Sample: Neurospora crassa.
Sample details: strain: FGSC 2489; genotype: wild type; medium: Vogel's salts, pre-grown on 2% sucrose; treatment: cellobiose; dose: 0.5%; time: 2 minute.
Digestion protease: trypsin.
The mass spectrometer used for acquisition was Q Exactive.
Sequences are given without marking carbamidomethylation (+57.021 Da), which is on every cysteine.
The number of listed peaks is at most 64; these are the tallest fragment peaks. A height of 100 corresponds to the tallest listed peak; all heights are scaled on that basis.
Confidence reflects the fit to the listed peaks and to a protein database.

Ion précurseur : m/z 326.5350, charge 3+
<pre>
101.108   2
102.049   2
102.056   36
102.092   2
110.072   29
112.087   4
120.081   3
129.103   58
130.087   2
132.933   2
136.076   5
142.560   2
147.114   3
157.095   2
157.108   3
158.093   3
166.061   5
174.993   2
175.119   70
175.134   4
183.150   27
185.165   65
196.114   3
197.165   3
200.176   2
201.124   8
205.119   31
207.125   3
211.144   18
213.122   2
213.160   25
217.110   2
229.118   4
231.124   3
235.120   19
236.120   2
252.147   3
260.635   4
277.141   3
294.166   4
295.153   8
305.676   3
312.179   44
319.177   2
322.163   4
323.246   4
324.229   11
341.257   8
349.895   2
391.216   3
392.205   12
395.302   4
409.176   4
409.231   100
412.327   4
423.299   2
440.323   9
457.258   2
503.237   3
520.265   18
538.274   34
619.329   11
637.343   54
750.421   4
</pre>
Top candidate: KVIVEPHR (firm, 99%)
Theoretical neutral mass: 976.5818 Da
Mass error: +1.4 ppm
Matched intensity: 80%
Bond coverage: 6 of 7
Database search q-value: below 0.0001
What each peak is:
<pre>
101.108   2 a1
102.049   2 n/a
102.056   36 immonium E
102.092   2 n/a
110.072   29 immonium H
112.087   4 immonium R-17
120.081   3 n/a
129.103   58 n/a
130.087   2 n/a
132.933   2 n/a
136.076   5 n/a
142.560   2 n/a
147.114   3 n/a
157.095   2 n/a
157.108   3 y1-18
158.093   3 y1-17
166.061   5 n/a
174.993   2 n/a
175.119   70 y1
175.134   4 n/a
183.150   27 n/a
185.165   65 internal-VI-28
196.114   3 n/a
197.165   3 n/a
200.176   2 a2
201.124   8 internal-VE-28
205.119   31 y3^2
207.125   3 internal-PH-28
211.144   18 b2-17
213.122   2 n/a
213.160   25 internal-VI
217.110   2 n/a
229.118   4 internal-VE
231.124   3 n/a
235.120   19 internal-PH
236.120   2 n/a
252.147   3 n/a
260.635   4 y4-18^2
277.141   3 n/a
294.166   4 y2-18
295.153   8 y2-17
305.676   3 n/a
312.179   44 y2
319.177   2 y5^2
322.163   4 n/a
323.246   4 b3-18
324.229   11 b3-17
341.257   8 b3
349.895   2 n/a
391.216   3 n/a
392.205   12 y3-17
395.302   4 n/a
409.176   4 n/a
409.231   100 y3
412.327   4 a4
423.299   2 b4-17
440.323   9 b4
457.258   2 n/a
503.237   3 n/a
520.265   18 y4-18
538.274   34 y4
619.329   11 y5-18
637.343   54 y5
750.421   4 y6
</pre>